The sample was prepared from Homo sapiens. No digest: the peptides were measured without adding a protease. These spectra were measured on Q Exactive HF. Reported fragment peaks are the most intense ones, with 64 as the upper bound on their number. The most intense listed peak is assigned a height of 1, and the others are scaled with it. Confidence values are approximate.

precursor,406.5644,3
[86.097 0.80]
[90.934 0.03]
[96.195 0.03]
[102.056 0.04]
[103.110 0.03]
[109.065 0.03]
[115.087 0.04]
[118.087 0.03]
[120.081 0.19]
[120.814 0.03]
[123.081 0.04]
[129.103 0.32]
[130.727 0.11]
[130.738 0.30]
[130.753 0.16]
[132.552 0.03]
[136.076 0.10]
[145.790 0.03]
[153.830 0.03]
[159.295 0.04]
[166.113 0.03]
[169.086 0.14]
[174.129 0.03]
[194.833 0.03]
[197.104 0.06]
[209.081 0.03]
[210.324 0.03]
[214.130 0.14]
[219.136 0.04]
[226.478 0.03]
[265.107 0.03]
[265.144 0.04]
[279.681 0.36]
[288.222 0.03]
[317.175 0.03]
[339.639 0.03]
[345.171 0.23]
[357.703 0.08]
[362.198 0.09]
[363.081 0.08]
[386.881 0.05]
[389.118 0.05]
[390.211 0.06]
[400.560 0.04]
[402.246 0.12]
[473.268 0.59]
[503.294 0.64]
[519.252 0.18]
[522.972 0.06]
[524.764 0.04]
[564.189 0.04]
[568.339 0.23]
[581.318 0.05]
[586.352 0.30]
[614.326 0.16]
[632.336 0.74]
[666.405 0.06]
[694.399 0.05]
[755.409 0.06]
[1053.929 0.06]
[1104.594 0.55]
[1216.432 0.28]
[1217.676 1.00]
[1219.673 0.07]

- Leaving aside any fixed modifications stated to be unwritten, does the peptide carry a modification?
  Negative.

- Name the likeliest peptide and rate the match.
  - GRMKIETNRL	0.99

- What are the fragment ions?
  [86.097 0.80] immonium L/I
[90.934 0.03] unknown
[96.195 0.03] unknown
[102.056 0.04] immonium E
[103.110 0.03] unknown
[109.065 0.03] unknown
[115.087 0.04] unknown
[118.087 0.03] unknown
[120.081 0.19] unknown
[120.814 0.03] unknown
[123.081 0.04] unknown
[129.103 0.32] unknown
[130.727 0.11] unknown
[130.738 0.30] unknown
[130.753 0.16] unknown
[132.552 0.03] unknown
[136.076 0.10] unknown
[145.790 0.03] unknown
[153.830 0.03] unknown
[159.295 0.04] unknown
[166.113 0.03] unknown
[169.086 0.14] unknown
[174.129 0.03] unknown
[194.833 0.03] unknown
[197.104 0.06] b2-NH3
[209.081 0.03] unknown
[210.324 0.03] unknown
[214.130 0.14] b2
[219.136 0.04] unknown
[226.478 0.03] unknown
[265.107 0.03] unknown
[265.144 0.04] unknown
[279.681 0.36] unknown
[288.222 0.03] unknown
[317.175 0.03] a3
[339.639 0.03] unknown
[345.171 0.23] b3
[357.703 0.08] unknown
[362.198 0.09] unknown
[363.081 0.08] unknown
[386.881 0.05] unknown
[389.118 0.05] unknown
[390.211 0.06] unknown
[400.560 0.04] precursor-H2O+++
[402.246 0.12] y3
[473.268 0.59] b4
[503.294 0.64] y4
[519.252 0.18] unknown
[522.972 0.06] unknown
[524.764 0.04] unknown
[564.189 0.04] unknown
[568.339 0.23] b5-H2O
[581.318 0.05] unknown
[586.352 0.30] b5
[614.326 0.16] y5-H2O
[632.336 0.74] y5
[666.405 0.06] unknown
[694.399 0.05] unknown
[755.409 0.06] unknown
[1053.929 0.06] unknown
[1104.594 0.55] unknown
[1216.432 0.28] unknown
[1217.676 1.00] precursor
[1219.673 0.07] unknown

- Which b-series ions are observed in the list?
  b2, b3, b4 and b5.

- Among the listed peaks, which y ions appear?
  y3, y4 and y5.